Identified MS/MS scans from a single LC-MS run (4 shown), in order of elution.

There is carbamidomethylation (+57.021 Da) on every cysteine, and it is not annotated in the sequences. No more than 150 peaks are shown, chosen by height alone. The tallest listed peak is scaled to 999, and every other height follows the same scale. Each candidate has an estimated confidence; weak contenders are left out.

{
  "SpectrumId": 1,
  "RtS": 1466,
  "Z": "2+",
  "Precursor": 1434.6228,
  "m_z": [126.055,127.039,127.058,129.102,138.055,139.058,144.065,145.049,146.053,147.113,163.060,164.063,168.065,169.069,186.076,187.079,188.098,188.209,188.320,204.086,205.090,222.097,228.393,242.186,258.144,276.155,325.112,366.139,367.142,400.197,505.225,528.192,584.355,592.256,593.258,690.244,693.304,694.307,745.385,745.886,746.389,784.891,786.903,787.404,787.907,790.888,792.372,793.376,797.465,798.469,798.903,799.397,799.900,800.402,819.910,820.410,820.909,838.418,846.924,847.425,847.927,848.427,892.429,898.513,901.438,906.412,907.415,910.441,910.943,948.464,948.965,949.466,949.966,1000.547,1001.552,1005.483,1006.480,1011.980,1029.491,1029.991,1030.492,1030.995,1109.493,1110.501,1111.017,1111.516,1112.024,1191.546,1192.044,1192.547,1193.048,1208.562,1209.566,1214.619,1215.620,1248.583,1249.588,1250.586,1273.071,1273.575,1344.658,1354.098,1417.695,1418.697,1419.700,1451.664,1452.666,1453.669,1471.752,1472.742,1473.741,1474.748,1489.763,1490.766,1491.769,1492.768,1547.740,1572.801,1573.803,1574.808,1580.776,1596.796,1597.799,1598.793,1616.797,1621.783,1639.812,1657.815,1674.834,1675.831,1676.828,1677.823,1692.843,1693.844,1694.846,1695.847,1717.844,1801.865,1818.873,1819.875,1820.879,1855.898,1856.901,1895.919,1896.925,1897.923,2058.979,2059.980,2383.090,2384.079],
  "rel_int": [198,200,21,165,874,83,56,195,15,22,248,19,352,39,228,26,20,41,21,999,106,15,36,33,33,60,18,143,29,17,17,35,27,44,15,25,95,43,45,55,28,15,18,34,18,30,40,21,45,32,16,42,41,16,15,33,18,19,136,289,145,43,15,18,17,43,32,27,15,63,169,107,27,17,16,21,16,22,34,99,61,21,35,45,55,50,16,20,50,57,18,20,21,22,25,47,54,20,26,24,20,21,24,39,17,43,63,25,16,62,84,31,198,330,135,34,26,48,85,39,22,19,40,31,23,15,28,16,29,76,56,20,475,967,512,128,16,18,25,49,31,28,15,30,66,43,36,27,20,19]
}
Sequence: IKGWVN(HexNAc2Hex6)VTSNDEK
Reliability: 0.90
Intensity explained: 49%
What each peak is: y1-H2O = 129.102, HexNAc fragment = 138.055, HexNAc fragment isotope = 139.058, HexNAc fragment = 144.065, y1 = 147.113, HexNAc-2H2O = 168.065, HexNAc-2H2O isotope = 169.069, HexNAc-H2O = 186.076, HexNAc-H2O isotope = 187.079, HexNAc = 204.086, HexNAc isotope = 205.090, b2 = 242.186, y2-H2O = 258.144, y2 = 276.155, HexHexNAc = 366.139, HexHexNAc isotope = 367.142, int(WVN) = 400.197, y4 = 505.225, Hex2HexNAc = 528.192, b5 = 584.355, y5 = 592.256, y5 isotope = 593.258, y6 = 693.304, y6 isotope = 694.307, Y0^2 = 745.385, Y0^2 isotope = 745.886, Y0^2 2nd isotope = 746.389, y7 = 792.372, y7 isotope = 793.376, b7 = 797.465, b7 isotope = 798.469, Y1^2 = 846.924, b8 = 898.513, y8 = 906.412, y8 isotope = 907.415, Y2^2 = 948.464, y9 = 1005.483, y9 isotope = 1006.480, Y3^2 = 1029.491, b11 = 1214.619, b11 isotope = 1215.620, y11 = 1248.583, y11 isotope = 1249.588, y11 2nd isotope = 1250.586, Y0 = 1489.763, Y0 isotope = 1490.766, Y0 2nd isotope = 1491.769, Y0 3rd isotope = 1492.768, Y1 = 1692.843, Y2 = 1895.919, Y2 isotope = 1896.925, Y2 2nd isotope = 1897.923

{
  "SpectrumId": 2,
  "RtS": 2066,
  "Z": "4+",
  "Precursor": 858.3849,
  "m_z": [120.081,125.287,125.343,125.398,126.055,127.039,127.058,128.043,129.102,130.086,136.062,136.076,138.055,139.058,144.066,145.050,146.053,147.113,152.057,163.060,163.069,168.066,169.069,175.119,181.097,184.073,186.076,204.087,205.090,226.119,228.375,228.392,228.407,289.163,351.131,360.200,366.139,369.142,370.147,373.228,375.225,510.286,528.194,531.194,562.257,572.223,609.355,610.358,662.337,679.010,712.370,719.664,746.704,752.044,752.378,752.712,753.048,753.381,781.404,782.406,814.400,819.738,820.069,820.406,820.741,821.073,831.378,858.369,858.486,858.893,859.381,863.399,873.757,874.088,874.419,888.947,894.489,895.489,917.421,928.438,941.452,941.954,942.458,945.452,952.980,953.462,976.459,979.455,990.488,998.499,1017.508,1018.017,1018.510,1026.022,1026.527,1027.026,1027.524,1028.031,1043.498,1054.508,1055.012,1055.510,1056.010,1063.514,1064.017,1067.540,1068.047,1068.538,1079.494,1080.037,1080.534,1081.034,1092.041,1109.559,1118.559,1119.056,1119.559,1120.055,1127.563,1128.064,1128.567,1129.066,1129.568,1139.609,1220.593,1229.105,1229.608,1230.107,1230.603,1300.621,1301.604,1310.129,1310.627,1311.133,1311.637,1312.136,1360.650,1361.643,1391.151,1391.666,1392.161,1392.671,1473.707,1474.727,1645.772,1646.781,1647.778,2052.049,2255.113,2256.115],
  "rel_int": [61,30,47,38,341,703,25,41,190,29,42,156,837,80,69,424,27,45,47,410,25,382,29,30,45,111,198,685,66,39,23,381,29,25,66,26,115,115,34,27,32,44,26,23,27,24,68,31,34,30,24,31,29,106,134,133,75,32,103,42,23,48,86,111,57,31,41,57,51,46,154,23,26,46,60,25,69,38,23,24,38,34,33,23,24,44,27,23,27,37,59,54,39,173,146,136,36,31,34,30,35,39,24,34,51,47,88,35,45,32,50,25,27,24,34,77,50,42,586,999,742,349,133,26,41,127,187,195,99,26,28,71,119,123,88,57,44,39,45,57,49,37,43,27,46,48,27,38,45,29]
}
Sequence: KMIHVGDLPFHN(HexNAc2Hex6)GTEVEK via the M+1 peak
Reliability: 0.90
Intensity explained: 58%
What each peak is: immonium F = 120.081, y1-H2O = 129.102, y1-NH3 = 130.086, HexNAc fragment = 138.055, HexNAc fragment isotope = 139.058, HexNAc fragment = 144.066, y1 = 147.113, HexNAc-2H2O = 168.066, HexNAc-2H2O isotope = 169.069, HexNAc-H2O = 186.076, HexNAc = 204.087, HexNAc isotope = 205.090, HexHexNAc = 366.139, b3 = 373.228, y3 = 375.225, b4 = 510.286, Hex2HexNAc = 528.194, b5 = 609.355, b5 isotope = 610.358, y6 = 662.337, Y1^3 = 752.044, Y1^3 isotope = 752.378, Y1^3 2nd isotope = 752.712, Y1^3 3rd isotope = 753.048, b7 = 781.404, b7 isotope = 782.406, Y2^3 = 819.738, Y2^3 isotope = 820.069, Y2^3 2nd isotope = 820.406, Y2^3 3rd isotope = 820.741, Y3^3 = 873.757, Y3^3 isotope = 874.088, Y3^3 2nd isotope = 874.419, b8 = 894.489, b8 isotope = 895.489, b17^2 = 952.980, y17-NH3^2 = 953.462, Y0^2 = 1026.022, Y0^2 isotope = 1026.527, Y0^2 2nd isotope = 1027.026, Y0^2 3rd isotope = 1027.524, Y1^2 = 1127.563, Y1^2 isotope = 1128.064, Y1^2 2nd isotope = 1128.567, Y1^2 3rd isotope = 1129.066, Y2^2 = 1229.105, Y2^2 isotope = 1229.608, Y2^2 2nd isotope = 1230.107, Y2^2 3rd isotope = 1230.603, Y3^2 = 1310.129, Y3^2 isotope = 1310.627, Y3^2 2nd isotope = 1311.133, Y3^2 3rd isotope = 1311.637, Y4^2 = 1391.151

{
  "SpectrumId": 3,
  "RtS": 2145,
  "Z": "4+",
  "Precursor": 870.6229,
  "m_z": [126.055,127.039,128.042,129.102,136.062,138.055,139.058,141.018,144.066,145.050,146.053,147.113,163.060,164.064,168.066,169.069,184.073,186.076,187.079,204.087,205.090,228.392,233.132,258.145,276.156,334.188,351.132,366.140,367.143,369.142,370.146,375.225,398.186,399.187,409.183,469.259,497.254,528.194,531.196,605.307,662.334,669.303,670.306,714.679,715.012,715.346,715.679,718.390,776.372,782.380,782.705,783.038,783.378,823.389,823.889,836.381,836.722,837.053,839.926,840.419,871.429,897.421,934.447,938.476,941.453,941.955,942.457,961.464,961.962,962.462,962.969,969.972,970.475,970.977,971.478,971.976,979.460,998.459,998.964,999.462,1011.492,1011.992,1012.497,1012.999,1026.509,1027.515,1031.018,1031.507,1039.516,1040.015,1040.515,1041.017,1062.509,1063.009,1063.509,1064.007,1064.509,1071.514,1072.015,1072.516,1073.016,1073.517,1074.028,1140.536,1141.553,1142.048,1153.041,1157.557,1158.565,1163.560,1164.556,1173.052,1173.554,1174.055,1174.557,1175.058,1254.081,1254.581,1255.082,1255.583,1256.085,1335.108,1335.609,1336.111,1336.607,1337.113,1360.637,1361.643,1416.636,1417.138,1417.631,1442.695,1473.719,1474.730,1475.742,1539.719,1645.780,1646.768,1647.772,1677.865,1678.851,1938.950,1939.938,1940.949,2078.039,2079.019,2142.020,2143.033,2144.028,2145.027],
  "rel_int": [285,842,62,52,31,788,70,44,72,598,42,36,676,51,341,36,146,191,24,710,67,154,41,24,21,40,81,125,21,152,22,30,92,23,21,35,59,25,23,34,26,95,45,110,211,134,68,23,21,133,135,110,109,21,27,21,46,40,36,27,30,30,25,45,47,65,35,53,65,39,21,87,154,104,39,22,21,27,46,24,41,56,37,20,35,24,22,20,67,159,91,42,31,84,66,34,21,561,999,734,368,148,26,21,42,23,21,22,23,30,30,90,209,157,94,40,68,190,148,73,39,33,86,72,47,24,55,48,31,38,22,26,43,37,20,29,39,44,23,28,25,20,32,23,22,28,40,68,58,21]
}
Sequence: M(ox)IHVGDLPFHN(HexNAc2Hex7)GTEVEK
Reliability: 0.90
Intensity explained: 61%
What each peak is: y1-H2O = 129.102, HexNAc fragment = 138.055, HexNAc fragment isotope = 139.058, HexNAc fragment = 144.066, y1 = 147.113, HexNAc-2H2O = 168.066, HexNAc-2H2O isotope = 169.069, HexNAc-H2O = 186.076, HexNAc-H2O isotope = 187.079, HexNAc = 204.087, HexNAc isotope = 205.090, a2 = 233.132, y2-H2O = 258.145, y2 = 276.156, b3-CH4SO = 334.188, HexHexNAc = 366.140, HexHexNAc isotope = 367.143, y3 = 375.225, b3 = 398.186, b3 isotope = 399.187, int(HVGD) = 409.183, a4 = 469.259, b4 = 497.254, Hex2HexNAc = 528.194, y5 = 605.307, y6 = 662.334, b6 = 669.303, b6 isotope = 670.306, Y1^3 = 714.679, Y1^3 isotope = 715.012, Y1^3 2nd isotope = 715.346, Y1^3 3rd isotope = 715.679, b7-CH4SO = 718.390, y7 = 776.372, b7 = 782.380, b7 isotope = 783.378, b15-H2O^2 = 823.389, b15-NH3^2 = 823.889, Y3^3 = 836.381, Y3^3 isotope = 836.722, Y3^3 2nd isotope = 837.053, Y0^2 = 969.972, Y0^2 isotope = 970.475, Y0^2 2nd isotope = 970.977, Y0^2 3rd isotope = 971.478, b9 = 1026.509, b9 isotope = 1027.515, Y1^2 = 1071.514, Y1^2 isotope = 1072.015, Y1^2 2nd isotope = 1072.516, Y1^2 3rd isotope = 1073.016, y10-NH3 = 1140.536, y10 = 1157.557, y10 isotope = 1158.565, b10 = 1163.560, b10 isotope = 1164.556, Y2^2 = 1173.052, Y2^2 isotope = 1173.554, Y2^2 2nd isotope = 1174.055, Y2^2 3rd isotope = 1174.557, Y3^2 = 1254.081, Y3^2 isotope = 1254.581, Y3^2 2nd isotope = 1255.082, Y3^2 3rd isotope = 1255.583, Y4^2 = 1335.108, Y4^2 isotope = 1335.609, Y4^2 2nd isotope = 1336.111, Y4^2 3rd isotope = 1336.607, y13 = 1442.695, b15-H2O = 1645.780, b15-NH3 = 1646.768, b15-NH3 isotope = 1647.772, Y0 = 1938.950, Y0 isotope = 1939.938, Y0 2nd isotope = 1940.949, Y1 = 2142.020, Y1 isotope = 2143.033, Y1 2nd isotope = 2144.028, Y1 3rd isotope = 2145.027

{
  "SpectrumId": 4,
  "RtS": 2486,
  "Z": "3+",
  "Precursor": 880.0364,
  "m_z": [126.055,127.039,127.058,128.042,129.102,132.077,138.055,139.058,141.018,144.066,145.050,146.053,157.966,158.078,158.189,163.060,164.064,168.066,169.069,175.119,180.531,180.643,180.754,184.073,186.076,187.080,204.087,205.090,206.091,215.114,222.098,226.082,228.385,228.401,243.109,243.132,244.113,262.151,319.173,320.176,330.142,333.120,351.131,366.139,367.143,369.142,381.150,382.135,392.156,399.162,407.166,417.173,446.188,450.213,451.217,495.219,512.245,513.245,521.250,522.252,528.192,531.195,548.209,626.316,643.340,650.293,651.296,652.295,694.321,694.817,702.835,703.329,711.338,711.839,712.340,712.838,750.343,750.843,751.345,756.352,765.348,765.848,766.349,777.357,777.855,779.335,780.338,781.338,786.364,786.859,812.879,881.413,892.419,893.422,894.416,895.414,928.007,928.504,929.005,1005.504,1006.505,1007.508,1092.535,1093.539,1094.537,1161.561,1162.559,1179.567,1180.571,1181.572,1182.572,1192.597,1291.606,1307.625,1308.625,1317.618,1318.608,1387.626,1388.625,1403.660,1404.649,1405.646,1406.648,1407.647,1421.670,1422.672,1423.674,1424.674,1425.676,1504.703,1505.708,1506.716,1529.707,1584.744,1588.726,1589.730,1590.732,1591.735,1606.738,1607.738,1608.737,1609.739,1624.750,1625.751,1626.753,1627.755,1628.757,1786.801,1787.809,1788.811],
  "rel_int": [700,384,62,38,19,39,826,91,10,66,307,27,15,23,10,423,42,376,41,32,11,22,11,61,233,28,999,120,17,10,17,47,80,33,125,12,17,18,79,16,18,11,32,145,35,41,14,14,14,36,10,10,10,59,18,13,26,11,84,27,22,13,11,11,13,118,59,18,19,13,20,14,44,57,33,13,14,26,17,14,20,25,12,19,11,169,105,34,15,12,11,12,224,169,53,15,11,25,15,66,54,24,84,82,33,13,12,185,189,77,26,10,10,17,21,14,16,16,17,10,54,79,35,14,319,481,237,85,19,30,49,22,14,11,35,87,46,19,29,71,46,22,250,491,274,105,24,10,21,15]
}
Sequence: N(HexNAc2Hex5)QSSILEEAMGSR
Reliability: 0.90
Intensity explained: 60%
What each peak is: HexNAc fragment = 138.055, HexNAc fragment isotope = 139.058, HexNAc fragment = 144.066, HexNAc-2H2O = 168.066, HexNAc-2H2O isotope = 169.069, y1 = 175.119, HexNAc-H2O = 186.076, HexNAc-H2O isotope = 187.080, HexNAc = 204.087, HexNAc isotope = 205.090, HexNAc 2nd isotope = 206.091, a2 = 215.114, b2-NH3 = 226.082, b2 = 243.109, int(LE) = 243.132, b2 isotope = 244.113, y2 = 262.151, y3 = 319.173, y3 isotope = 320.176, b3 = 330.142, HexHexNAc = 366.139, HexHexNAc isotope = 367.143, b4-H2O = 399.162, b4 = 417.173, y4 = 450.213, y4 isotope = 451.217, b5-H2O = 512.245, b5-H2O isotope = 513.245, y5 = 521.250, y5 isotope = 522.252, Hex2HexNAc = 528.192, b6-NH3 = 626.316, b6 = 643.340, y6 = 650.293, y6 isotope = 651.296, y6 2nd isotope = 652.295, Y0^2 = 711.338, Y0^2 isotope = 711.839, Y0^2 2nd isotope = 712.340, Y0^2 3rd isotope = 712.838, y7 = 779.335, y7 isotope = 780.338, y7 2nd isotope = 781.338, Y1^2 = 812.879, y8 = 892.419, y8 isotope = 893.422, y9 = 1005.504, y9 isotope = 1006.505, y9 2nd isotope = 1007.508, y10 = 1092.535, y10 isotope = 1093.539, y10 2nd isotope = 1094.537, y11-H2O = 1161.561, y11-H2O isotope = 1162.559, y11 = 1179.567, y11 isotope = 1180.571, y11 2nd isotope = 1181.572, y11 3rd isotope = 1182.572, y12 = 1307.625, y12 isotope = 1308.625, Y0 = 1421.670, Y0 isotope = 1422.672, Y0 2nd isotope = 1423.674, Y0 3rd isotope = 1424.674, Y1 = 1624.750

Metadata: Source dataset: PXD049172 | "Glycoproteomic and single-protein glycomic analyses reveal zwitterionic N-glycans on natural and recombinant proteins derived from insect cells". The study's record names Spodoptera frugiperda and Trichoplusia ni. Qualitative glycoproteomic survey of the native N-glycoproteome of insect cell lines used for recombinant protein production, looking for non-human glycan features such as phosphorylcholine and glucuronic acid. Whole-cell tryptic digests were enriched for glycopeptides by ion-pairing HILIC, and individual fractions were analysed by LC-MS/MS. These runs are fractions of a single pooled Sf9 sample. The sample: strain: Sf9; material: whole cell lysate; medium: IPL-41 medium without additives; time: 4 days; extract: tryptic glycopeptides, IP-HILIC enriched; fraction: IP-HILIC fraction 35. Digestion protease: trypsin. Measured on Orbitrap Exploris 480.